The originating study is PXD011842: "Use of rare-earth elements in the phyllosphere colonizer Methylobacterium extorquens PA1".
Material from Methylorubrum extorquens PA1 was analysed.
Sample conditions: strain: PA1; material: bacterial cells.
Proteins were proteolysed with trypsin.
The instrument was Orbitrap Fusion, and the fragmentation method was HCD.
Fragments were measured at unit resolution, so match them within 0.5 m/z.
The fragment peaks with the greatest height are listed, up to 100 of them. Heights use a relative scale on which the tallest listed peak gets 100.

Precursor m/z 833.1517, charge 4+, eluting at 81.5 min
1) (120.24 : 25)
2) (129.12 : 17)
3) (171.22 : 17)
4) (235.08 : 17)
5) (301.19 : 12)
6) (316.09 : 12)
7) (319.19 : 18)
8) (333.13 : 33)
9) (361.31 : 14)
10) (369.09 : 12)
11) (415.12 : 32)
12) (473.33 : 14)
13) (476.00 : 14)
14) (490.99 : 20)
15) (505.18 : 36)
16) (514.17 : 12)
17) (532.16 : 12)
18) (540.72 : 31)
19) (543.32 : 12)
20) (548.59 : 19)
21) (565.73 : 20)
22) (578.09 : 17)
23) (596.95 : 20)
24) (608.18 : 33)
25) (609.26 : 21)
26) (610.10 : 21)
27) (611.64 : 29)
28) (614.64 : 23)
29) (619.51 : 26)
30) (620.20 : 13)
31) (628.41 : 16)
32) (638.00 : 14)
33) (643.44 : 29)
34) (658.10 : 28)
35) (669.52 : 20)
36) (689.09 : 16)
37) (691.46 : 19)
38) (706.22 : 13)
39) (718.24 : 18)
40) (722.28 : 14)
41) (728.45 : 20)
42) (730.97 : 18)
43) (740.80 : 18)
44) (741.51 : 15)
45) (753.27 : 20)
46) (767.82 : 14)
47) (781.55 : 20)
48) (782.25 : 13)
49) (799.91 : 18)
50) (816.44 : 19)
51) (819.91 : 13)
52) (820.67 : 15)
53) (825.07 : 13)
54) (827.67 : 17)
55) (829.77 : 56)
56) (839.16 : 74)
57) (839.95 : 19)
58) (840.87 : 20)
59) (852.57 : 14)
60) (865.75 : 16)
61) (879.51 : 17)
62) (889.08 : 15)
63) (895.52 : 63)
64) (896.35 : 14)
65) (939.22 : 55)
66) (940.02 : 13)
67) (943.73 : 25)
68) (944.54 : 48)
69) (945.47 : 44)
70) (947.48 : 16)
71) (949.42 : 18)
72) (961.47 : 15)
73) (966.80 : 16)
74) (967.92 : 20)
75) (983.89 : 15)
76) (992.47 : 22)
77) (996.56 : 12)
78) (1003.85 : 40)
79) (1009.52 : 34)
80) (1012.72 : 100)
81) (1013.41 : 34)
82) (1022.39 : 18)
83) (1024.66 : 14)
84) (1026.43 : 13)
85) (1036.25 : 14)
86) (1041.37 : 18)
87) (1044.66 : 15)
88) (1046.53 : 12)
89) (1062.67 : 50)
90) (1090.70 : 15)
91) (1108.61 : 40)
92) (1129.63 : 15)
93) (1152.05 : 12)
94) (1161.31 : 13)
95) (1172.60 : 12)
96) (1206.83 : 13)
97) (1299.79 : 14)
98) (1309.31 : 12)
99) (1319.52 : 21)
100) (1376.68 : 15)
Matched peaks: 120.24 is imm F; 333.13 is y2; 689.09 is y12^2; 691.46 is b6; 781.55 is y14^2; 827.67 is b16^2; 839.16 is y15^2; 895.52 is b8 or y16^2; 939.22 is y17^2; 944.54 is y8; 992.47 is b10-NH3; 1009.52 is b10; 1012.72 is y18^2; 1108.61 is b11; 1161.31 is y21^2; 1299.79 is b25^2; 1376.68 is y12
Candidate: LANYTQM[Oxidation]GGGVVVFSLDGKGPYDDPNVGEWK
Confidence in the match: 0.99
Next best: none
Modifications: oxidation on M7
Molecular formula: C149H221N37O48S
Calculated monoisotopic mass: 3328.5710 Da
Cleavages seen: 11 of 30
Order not fixed by the main ion series: L1-Q6, M7-G10, S15-L16, G18-K19, G20-D23, D24-P25, N26-E29, W30-K31